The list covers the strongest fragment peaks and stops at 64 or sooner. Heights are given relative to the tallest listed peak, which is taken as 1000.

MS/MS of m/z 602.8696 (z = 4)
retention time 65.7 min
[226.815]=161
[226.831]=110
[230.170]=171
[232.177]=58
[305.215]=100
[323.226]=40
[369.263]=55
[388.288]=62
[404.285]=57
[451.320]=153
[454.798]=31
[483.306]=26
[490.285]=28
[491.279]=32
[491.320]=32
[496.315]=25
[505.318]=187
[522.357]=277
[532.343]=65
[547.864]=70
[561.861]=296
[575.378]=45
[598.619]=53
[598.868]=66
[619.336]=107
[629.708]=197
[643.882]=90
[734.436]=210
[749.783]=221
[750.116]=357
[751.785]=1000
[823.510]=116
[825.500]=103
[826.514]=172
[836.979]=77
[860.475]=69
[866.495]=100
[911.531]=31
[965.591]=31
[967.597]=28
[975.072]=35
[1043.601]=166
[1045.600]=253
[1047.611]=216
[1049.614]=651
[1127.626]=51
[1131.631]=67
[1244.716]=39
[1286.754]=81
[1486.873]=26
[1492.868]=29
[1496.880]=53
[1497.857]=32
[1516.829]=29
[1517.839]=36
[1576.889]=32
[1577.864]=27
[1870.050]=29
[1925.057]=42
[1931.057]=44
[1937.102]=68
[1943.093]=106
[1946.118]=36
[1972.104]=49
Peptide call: [TMTpro]-K[TMTpro]NGTLPWLRPDAK[TMTpro]
ID confidence: very strong, 99%
Modified residues: a TMTpro tag on the N-terminus, a TMTpro tag on K1 and a TMTpro tag on K13
Monoisotopic mass: 2407.4521 Da
Intensity explained: 25%
Cleavages seen: 7 of 12
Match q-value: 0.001
Residues the ladder does not order: N2-G3, P6-R9, P10-D11
Ion assignments: intact tag = 305.215; b1++ = 369.263; y1+ = 451.320; b3++ = 454.798; b4-H2O++ = 496.315; b4++ = 505.318; y2+ = 522.357; b5++ = 561.861; p-NH3++++ = 598.619; p-NH3++++ isotope = 598.868; b11+++ = 629.708; y8++ = 643.882; y4+ = 734.436; y8+ = 1286.754

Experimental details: Digest: trypsin. Data were collected on Orbitrap Fusion Lumos.